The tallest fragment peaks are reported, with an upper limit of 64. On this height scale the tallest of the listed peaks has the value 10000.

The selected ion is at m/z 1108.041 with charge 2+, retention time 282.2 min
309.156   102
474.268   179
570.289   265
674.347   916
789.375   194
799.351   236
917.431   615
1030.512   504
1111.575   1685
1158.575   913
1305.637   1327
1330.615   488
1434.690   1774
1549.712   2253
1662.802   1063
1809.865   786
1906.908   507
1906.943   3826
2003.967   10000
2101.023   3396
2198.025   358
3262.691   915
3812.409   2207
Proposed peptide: NPPPFLDEFQIQDAEGIER, 0.99
PTMs: none | Calculated monoisotopic mass: 2214.0593 Da | Intensity explained: 72% | Bond coverage: 14 of 18 | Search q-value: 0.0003 | From protein: Methionine aminopeptidase (LOC112286718, A0A2K1K1K1) | Residues: 126-144 | Species: Physcomitrium patens | Stretches of unproven order: A14-E15, G16-R19
Peaks accounted for: 2003.97: y17; 2101.02: y18; 1549.71: y13; 1434.69: y12; 1305.64: y11; 1662.80: y14; 674.35: y6; 1158.58: y10; 1809.87: y15; 917.43: y8; 1906.91: y16; 1030.51: y9; 570.29: int. PPFLD; 789.38: y7; 474.27: y4; 309.16: b3

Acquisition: Sampled organism(s): Physcomitrium patens. The digesting enzyme was trypsin. MS instrument: LTQ Orbitrap Velos.